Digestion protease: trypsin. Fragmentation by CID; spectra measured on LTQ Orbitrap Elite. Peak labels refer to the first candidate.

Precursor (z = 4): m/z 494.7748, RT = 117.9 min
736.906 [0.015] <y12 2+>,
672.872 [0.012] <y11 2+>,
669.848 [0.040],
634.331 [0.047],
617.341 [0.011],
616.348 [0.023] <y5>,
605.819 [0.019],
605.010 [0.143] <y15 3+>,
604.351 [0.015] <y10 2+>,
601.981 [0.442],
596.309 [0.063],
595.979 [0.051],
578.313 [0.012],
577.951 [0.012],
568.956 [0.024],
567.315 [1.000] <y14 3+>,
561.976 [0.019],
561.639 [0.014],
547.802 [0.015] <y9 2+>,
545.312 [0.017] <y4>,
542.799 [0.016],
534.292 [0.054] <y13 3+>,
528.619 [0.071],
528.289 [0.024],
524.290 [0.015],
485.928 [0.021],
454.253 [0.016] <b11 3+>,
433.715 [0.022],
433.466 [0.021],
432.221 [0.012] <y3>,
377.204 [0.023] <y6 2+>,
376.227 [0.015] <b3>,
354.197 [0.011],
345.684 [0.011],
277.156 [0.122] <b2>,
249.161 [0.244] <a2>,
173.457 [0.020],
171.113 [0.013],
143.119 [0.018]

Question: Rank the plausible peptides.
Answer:
  YLVQQHLDLLHALQER (prob. 99%)

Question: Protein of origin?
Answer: Rho guanine nucleotide exchange factor 33 (Arhgef33, Q8BW86), residues 323 to 338.

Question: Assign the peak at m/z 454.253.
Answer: m/z 454.253 is assigned as b11 3+, that is, the first 11 residues (YLVQQHLDLLH), charge 3+.